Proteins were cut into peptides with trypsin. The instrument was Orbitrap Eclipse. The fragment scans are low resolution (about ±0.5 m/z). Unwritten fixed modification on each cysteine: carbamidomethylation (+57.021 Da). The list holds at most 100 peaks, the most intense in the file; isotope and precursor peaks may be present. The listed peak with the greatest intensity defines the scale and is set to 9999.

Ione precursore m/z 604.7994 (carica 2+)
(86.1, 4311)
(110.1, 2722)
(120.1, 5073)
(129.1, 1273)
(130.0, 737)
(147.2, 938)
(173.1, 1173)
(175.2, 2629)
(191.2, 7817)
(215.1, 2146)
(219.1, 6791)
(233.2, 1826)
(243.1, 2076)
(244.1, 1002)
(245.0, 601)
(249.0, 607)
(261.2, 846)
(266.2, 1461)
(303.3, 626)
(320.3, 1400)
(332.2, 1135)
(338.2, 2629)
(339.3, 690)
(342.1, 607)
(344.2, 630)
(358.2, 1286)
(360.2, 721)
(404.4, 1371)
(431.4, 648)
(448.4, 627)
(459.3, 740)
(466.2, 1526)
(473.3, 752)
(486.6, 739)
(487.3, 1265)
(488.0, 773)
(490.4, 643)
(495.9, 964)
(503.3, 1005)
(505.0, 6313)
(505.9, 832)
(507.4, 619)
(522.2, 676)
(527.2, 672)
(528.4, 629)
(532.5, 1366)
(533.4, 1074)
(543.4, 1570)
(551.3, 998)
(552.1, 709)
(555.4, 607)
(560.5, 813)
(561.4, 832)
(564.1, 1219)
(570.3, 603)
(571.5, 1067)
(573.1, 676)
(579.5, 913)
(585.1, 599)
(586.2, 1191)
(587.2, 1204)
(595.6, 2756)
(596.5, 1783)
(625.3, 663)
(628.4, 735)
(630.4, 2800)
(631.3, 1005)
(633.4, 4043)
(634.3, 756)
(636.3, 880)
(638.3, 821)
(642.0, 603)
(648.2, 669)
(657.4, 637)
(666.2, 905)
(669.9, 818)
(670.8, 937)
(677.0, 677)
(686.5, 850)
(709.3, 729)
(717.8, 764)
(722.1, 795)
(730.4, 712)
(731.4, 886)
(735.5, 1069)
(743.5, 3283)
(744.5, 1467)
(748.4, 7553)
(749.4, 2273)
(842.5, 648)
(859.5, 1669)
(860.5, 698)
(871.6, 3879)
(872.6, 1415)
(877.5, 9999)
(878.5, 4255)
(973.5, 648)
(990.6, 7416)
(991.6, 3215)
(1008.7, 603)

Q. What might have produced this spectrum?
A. AFLEDTQTQR - 99%

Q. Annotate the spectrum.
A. immonium L/I 86.1, immonium F 120.1, y1 175.2, a2 191.2, b2 219.1, y2 303.3, b3 332.2, y3 404.4, y8^2 495.9, y5 633.4, y5 isotope 634.3, y6-H2O 730.4, y6-NH3 731.4, y6 748.4, y6 isotope 749.4, y7-H2O 859.5, y7 877.5, y7 isotope 878.5, y8-NH3 973.5, y8 990.6, y8 isotope 991.6